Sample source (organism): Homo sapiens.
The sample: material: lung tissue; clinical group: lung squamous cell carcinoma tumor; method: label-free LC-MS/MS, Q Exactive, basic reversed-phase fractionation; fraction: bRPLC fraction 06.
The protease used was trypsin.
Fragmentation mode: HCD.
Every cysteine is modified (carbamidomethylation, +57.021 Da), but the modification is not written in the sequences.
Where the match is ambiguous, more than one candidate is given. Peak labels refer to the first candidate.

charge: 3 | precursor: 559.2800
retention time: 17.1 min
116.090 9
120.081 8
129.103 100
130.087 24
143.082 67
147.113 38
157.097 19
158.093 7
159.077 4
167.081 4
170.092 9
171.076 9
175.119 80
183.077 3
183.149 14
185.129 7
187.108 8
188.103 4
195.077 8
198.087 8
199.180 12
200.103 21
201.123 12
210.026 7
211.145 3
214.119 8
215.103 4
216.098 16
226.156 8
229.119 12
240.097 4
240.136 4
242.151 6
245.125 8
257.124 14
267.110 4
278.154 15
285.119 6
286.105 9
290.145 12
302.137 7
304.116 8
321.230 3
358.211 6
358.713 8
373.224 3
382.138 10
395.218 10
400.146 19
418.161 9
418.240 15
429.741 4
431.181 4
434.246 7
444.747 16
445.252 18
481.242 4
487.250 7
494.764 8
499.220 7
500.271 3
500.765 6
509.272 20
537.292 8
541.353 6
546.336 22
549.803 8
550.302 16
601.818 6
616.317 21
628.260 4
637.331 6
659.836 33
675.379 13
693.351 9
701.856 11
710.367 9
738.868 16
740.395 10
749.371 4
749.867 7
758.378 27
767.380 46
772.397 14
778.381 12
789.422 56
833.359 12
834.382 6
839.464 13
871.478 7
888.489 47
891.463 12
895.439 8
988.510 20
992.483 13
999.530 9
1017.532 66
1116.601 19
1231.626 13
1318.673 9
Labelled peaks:
143.082 → b1
158.093 → y1-NH3
159.077 → internal GT
175.119 → y1
187.108 → internal DV-CO
198.087 → internal GGT-H2O
200.103 → b2
201.123 → internal VE-CO
214.119 → internal VN
215.103 → internal DV
216.098 → internal GGT
229.119 → internal VE
257.124 → b3
286.105 → internal TSD-H2O
290.145 → y2
302.137 → internal SDV
304.116 → internal TSD
395.218 → y6 2+
418.240 → y3
444.747 → y7 2+
445.252 → y7 2+ 13C
509.272 → y8 2+
546.336 → y4
549.803 → y9-H2O 2+
616.317 → y10 2+
659.836 → y11 2+
675.379 → y5
738.868 → y13 2+
758.378 → y14-H2O 2+
767.380 → y14 2+
772.397 → y6-NH3
789.422 → y6
888.489 → y7
999.530 → y8-H2O
1017.532 → y8
1116.601 → y9
1231.626 → y10
Candidate sequences: {"[+43.0058]-VGGTSDVEVNEKKDR": "firm"}
PTMs: carbamylation on the N-terminus | Calculated monoisotopic mass: 1674.8173 Da | Error: +0.5 ppm | Share of listed intensity explained: 55% | Stretches of unproven order: none
Apparently also in the isolation window: KPLNTEGVMK, 2+, precursor 558.81. Ions: y1 147.113, b2 226.156, y2 278.154, y4 434.246, b7 740.395, y7 778.381, b8 839.464, y8 891.463, y9 988.510